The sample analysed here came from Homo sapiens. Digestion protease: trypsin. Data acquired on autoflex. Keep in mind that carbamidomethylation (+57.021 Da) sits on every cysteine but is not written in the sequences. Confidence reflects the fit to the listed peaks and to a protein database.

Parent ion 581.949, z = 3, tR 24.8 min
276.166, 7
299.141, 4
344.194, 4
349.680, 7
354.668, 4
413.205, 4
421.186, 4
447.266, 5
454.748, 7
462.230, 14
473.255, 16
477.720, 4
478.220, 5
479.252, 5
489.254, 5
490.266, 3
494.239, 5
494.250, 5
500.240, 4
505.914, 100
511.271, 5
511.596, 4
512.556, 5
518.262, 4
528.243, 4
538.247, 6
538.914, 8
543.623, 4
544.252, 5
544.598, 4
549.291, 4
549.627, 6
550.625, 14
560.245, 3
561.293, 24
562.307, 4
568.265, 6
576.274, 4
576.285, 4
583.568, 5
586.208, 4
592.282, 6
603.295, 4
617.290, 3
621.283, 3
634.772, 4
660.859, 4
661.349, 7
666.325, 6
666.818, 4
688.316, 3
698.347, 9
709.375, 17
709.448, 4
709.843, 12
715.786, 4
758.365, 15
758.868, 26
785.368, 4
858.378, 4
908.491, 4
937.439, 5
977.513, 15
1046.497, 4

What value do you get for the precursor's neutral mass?
1742.825 Da, from (m/z − 1.00728) × 3.

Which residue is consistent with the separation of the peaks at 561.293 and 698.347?
Gap of 137.054 observed, consistent with residue mass 137.059 for histidine (H).

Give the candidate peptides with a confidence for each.
LDPSQKS[Phospho]PLHVGETR
ID confidence: almost certain

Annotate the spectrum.
276.166 y2, 462.230 y4, 561.293 y5, 698.347 y6, 349.680 y6++, 908.491 y8, 454.748 y8++, 538.247 y9++, 666.325 y11++, 709.843 y12++, 758.365 y13++, 505.914 y13+++, 544.252 y14+++, 413.205 b4, 1046.497 b9, 592.282 b10++, 785.368 b14++, 977.513 y9-H3PO4, 489.254 y9-H3PO4++, 660.859 y12-H3PO4++, 709.375 y13-H3PO4++, 549.291 p-H3PO4+++, 576.274 p-NH3+++, 344.194 int SQK, 447.266 int PLHV, 549.627 p-H3PO4+++ isotope, 758.868 y13++ isotope